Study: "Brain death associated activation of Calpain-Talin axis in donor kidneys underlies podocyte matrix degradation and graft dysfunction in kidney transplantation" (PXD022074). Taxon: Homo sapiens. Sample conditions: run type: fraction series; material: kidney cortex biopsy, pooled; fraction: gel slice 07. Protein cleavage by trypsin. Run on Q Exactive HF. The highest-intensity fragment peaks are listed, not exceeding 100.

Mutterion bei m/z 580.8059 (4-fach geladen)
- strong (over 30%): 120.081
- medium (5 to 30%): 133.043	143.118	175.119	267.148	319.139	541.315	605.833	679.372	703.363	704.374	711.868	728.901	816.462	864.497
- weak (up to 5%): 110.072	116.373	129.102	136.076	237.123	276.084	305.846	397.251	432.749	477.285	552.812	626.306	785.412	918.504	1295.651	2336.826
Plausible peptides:
1. TIRDAFC[Carbamidomethyl]VFEQNQGLPLRR [90%]
Theoretical neutral mass: 2319.1906 Da
Bonds covered: 7 of 18
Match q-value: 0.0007
Protein's organism: Homo sapiens
Order not fixed by the main ion series: T1-F6, N12-R18
Labelled peaks: imm F (120.08), y11^2 (679.37), b6 (704.37), y12^2 (728.90), y10^2 (605.83), y9^2 (541.32), y1 (175.12), imm C(cam) (133.04), y8^2 (477.29)